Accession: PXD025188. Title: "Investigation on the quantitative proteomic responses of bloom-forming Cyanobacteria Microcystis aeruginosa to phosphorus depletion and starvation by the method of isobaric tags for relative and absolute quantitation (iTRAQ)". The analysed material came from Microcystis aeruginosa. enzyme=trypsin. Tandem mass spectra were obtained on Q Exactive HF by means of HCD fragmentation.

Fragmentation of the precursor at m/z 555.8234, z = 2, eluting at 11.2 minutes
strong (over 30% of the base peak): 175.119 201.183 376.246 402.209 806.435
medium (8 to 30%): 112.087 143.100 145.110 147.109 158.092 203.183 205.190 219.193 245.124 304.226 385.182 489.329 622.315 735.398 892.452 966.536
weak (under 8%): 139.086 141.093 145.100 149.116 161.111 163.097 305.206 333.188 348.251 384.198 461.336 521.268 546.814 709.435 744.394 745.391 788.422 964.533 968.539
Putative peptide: (itraq8)-AITTSASR
Probability correct: 0.99
Modified residues: an iTRAQ 8-plex tag on the N-terminus | Molecular formula: C39[13C]7H83N14[15N]O16 | Calculated monoisotopic mass: 1109.6347 Da | Precursor error: -2.2 ppm | Intensity explained: 53% | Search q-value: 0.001 | From protein: Phycobilisome rod linker polypeptide (cpcC1, B0JHB8) | Precursor neutral mass: 1109.632 Da | Order not shown by the fragments: T4-S5, A6-S7
Peak assignments: y1 (175.119), y3 (333.188), y5 (521.268), y6 (622.315), y7 (735.398), b1 (376.246), b2 (489.329), y1-NH3 (158.092), y2-NH3 (245.124), y4-H2O (402.209), a1 (348.251), a2 (461.336), prec-H2O^2 (546.814), Imm-R-NH3 (112.087)